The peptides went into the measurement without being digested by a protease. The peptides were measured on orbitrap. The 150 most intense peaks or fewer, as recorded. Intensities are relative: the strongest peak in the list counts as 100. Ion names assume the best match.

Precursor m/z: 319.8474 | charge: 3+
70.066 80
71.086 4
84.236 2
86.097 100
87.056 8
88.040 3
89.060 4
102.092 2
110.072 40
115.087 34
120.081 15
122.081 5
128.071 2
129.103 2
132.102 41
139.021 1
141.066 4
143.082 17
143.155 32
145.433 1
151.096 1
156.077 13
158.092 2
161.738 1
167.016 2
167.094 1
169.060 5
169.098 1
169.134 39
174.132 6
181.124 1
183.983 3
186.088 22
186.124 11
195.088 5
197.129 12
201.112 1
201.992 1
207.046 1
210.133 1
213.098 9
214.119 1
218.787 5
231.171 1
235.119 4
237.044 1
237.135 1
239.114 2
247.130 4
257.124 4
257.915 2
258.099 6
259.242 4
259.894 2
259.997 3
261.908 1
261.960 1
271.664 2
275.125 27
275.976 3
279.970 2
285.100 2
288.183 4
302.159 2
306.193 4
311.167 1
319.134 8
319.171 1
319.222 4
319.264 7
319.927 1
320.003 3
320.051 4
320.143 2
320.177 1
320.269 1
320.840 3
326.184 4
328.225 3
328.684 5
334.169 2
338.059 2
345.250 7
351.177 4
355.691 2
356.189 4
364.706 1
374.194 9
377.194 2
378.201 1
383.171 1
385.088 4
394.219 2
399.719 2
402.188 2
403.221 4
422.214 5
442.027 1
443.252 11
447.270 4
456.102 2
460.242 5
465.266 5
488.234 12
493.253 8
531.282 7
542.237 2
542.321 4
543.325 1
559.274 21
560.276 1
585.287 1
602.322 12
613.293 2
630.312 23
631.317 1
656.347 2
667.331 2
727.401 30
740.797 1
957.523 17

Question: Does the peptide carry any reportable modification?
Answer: Nope.

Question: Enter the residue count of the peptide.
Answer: Its length is 9 residues.

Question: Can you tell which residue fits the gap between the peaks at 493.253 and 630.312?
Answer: Subtraction gives 137.059, which matches the residue mass of histidine (H) (137.059).

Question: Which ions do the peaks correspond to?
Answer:
| m/z | ion |
|---|---|
| 86.097 | imm. L/I |
| 70.066 | imm. P |
| 132.102 | y(1) |
| 110.072 | imm. H |
| 169.134 | internal-PV-CO |
| 115.087 | a(2) |
| 275.125 | internal-HH |
| 630.312 | b(6) |
| 186.088 | internal-AN |
| 143.082 | b(2) |
| 957.523 | precursor |
| 488.234 | internal-NVHH |
| 197.129 | internal-PV |
| 186.124 | internal-NV-CO |
| 374.194 | internal-VHH |
| 87.056 | imm. N |
| 493.253 | b(5) |
| 422.214 | internal-ANVH |
| 351.177 | internal-NVH |
| 257.124 | b(3) |
| 447.270 | y(4)-H2O |
| 235.119 | internal-HP |
| 247.130 | b(5)++ |
| 328.225 | y(3) |
| 399.719 | y(7)-NH3++ |
| 239.114 | b(3)-H2O |
| 158.092 | internal-AN-CO |
| 631.317 | b(6) isotope |
| 231.171 | y(2) |
| 237.135 | internal-VH |
| 214.119 | internal-NV |

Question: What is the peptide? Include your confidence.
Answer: AANVHHPVL [almost certain, 99%]

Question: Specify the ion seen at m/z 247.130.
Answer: Ion b(5)++ is the peak at m/z 247.130: the first 5 residues (AANVH), charge 2+.